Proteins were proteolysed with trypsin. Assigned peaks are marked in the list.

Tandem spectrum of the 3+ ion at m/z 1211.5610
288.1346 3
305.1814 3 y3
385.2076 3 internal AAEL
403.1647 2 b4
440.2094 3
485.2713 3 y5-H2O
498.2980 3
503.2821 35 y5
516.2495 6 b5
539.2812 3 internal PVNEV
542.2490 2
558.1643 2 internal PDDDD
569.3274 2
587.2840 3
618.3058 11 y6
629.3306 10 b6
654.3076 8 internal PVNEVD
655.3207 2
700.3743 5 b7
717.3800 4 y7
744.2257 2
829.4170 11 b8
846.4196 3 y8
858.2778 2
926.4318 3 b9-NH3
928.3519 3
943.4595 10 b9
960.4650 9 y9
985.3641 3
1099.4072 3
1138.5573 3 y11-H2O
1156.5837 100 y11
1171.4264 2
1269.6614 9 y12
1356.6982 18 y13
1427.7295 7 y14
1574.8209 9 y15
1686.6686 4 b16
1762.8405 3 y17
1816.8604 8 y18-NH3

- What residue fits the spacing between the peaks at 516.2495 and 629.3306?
  The observed gap, 113.0811, agrees with the residue mass of leucine or isoleucine (L/I), 113.0841.

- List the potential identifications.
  {"MAAELLAENPDDDDEGLAGMFASLPVNEVDPTTGK": "secure, 99%"}

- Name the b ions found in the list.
  b4, b5, b6, b7, b8, b9 and b16.

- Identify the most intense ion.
  At m/z 1156.5837: y11, corresponding to the last 11 residues (PVNEVDPTTGK), charge 1+.

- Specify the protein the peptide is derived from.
  RNA helicase (SMACR_07645, A0A8S8ZWU4), residues 413 to 447.